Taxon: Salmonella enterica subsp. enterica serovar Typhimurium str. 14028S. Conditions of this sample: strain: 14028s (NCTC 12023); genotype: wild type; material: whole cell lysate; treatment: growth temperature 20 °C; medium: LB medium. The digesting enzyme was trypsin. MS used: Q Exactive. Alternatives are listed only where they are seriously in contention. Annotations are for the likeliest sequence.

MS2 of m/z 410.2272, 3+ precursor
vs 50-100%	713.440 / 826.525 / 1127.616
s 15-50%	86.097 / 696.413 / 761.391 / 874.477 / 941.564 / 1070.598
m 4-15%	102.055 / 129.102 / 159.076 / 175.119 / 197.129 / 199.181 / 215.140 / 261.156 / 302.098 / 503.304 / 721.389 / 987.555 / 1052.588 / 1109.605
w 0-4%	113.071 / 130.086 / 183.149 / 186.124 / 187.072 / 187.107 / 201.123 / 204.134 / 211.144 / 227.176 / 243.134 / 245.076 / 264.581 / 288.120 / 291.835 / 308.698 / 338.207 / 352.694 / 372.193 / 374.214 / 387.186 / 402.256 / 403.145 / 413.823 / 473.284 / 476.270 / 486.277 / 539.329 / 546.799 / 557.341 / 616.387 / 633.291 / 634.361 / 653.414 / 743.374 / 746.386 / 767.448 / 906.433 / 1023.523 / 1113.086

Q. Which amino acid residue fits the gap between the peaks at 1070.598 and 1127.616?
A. Delta = 57.018; match: glycine (G) (residue mass 57.021).

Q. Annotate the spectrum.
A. 175.119 y1 | 402.256 y3 | 503.304 y4 | 616.387 y5 | 308.698 y5^2+ | 713.440 y6 | 826.525 y7 | 941.564 y8 | 1070.598 y9 | 1127.616 y10 | 159.076 b2 | 288.120 b3 | 403.145 b4 | 486.277 y4-NH3 | 696.413 y6-NH3 | 1052.588 y9-H2O | 1109.605 y10-H2O | 183.149 internal IP-CO | 187.072 internal GE | 197.129 internal IT-H2O | 211.144 internal IP | 215.140 internal IT | 245.076 internal ED | 302.098 internal GED | 539.329 internal PITAR | 86.097 immonium L/I | 102.055 immonium E

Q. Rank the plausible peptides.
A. TGEDIPITARR (prob. 0.99)

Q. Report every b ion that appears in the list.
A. b2, b3 and b4.